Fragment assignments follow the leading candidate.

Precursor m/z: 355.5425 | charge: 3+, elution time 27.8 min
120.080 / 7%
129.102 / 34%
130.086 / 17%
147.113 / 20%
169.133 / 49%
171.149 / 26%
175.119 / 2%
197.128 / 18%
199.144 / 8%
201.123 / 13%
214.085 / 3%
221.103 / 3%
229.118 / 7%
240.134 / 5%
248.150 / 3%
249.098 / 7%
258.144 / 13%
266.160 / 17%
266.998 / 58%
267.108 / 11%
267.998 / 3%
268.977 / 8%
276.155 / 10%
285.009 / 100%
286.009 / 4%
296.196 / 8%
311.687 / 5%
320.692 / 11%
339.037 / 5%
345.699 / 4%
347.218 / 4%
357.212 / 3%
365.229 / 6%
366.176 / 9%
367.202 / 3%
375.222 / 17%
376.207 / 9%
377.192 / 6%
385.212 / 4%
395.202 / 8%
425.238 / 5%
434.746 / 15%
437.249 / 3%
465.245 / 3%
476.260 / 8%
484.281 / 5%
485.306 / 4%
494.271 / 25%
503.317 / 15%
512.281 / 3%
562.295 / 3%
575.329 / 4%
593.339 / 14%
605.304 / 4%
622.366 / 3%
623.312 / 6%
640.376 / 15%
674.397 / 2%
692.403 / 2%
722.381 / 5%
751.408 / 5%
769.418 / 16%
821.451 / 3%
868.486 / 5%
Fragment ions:
147.113,y(1) +K
276.155,y(2) +E
375.222,y(3) +V
503.317,y(4) +K
640.376,y(5) +H
320.692,y(5)++
769.418,y(6) +E
385.212,y(6)++
868.486,y(7) +V
434.746,y(7)++
484.281,y(8)++ +V
197.128,b(2) +PV
296.196,b(3) +V
425.238,b(4) +E
562.295,b(5) +H
345.699,b(6)++ +K
129.102,y(1)-H2O
130.086,y(1)-NH3
258.144,y(2)-H2O
357.212,y(3)-H2O
485.306,y(4)-H2O
622.366,y(5)-H2O
311.687,y(5)-H2O++
751.408,y(6)-H2O
376.207,y(6)-H2O++
169.133,a(2)
365.229,int(HKV)
366.176,int(VEH)
377.192,int(EHK-H2O)
395.202,int(EHK)
465.245,int(VVEH)
494.271,int(VEHK)
Hits:
1. PVVEHKVEK (99%)
Formula: C48H81N13O14; Calculated monoisotopic mass: 1063.6026 Da; Mass error: +2.9 ppm; Residues whose order the peaks leave open: none

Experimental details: The sample derives from Homo sapiens. The sample: clinical group: histologically normal; time: fetal; material: liver; extract: basic reversed-phase peptide fractionation; method: basic reversed-phase fractionation, LTQ Orbitrap Elite; fraction: 27. MS/MS fragmentation: HCD.